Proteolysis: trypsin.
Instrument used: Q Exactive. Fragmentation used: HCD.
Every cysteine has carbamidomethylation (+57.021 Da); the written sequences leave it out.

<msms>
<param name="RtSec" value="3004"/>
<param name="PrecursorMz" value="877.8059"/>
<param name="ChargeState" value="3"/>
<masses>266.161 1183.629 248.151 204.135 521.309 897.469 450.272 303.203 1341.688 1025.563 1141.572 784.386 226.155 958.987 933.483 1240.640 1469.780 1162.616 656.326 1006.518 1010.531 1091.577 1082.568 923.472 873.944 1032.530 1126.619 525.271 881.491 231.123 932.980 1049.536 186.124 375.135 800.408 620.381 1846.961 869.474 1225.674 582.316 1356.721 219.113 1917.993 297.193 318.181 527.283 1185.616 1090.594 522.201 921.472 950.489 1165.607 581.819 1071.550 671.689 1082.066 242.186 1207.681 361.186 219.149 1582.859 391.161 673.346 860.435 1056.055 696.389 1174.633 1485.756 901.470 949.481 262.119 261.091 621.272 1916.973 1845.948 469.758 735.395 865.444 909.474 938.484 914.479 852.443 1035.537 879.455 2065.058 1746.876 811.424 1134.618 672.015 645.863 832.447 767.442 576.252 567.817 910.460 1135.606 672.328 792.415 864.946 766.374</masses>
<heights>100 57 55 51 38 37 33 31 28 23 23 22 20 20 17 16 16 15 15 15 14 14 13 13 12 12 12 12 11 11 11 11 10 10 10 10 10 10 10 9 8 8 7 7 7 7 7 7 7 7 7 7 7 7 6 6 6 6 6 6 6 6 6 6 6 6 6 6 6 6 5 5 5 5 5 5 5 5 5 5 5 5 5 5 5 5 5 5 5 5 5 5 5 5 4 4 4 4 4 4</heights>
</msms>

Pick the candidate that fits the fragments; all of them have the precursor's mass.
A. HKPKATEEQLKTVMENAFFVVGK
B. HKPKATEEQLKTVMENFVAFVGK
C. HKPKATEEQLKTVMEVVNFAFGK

Best fit: B

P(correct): 99%
Matched peaks: [(186.12, "y(2)-H2O"), (204.14, "y(2)"), (219.11, "AF internal"), (226.16, "KP internal"), (242.19, "LK internal"), (248.15, "b(2)-H2O"), (261.09, "ME internal"), (262.12, "NF internal"), (266.16, "b(2)"), (297.19, "PKA internal"), (303.20, "y(3)"), (318.18, "FVA internal"), (361.19, "NFV internal"), (375.14, "MEN internal"), (391.16, "ENF internal"), (450.27, "y(4)"), (521.31, "y(5)"), (522.20, "MENF internal"), (525.27, "b(9)²⁺"), (527.28, "PKATE internal"), (581.82, "b(10)²⁺"), (582.32, "b(10)²⁺ isotope"), (620.38, "y(6)"), (645.86, "b(11)²⁺"), (656.33, "PKATEE internal"), (696.39, "b(12)²⁺"), (735.40, "y(13)²⁺"), (767.44, "y(7)"), (881.49, "y(8)"), (921.47, "b(8)"), (932.98, "b(16)²⁺"), (933.48, "b(16)²⁺ isotope"), (1006.52, "b(17)²⁺"), (1010.53, "y(9)"), (1035.54, "y(18)²⁺"), (1049.54, "b(9)"), (1056.06, "b(18)²⁺"), (1082.57, "b(19)-H2O²⁺"), (1091.58, "b(19)²⁺"), (1141.57, "y(10)"), (1162.62, "b(10)"), (1174.63, "y(21)-H2O²⁺"), (1183.63, "y(21)²⁺"), (1240.64, "y(11)"), (1341.69, "y(12)"), (1469.78, "y(13)"), (1582.86, "y(14)"), (1846.96, "b(16)-H2O")]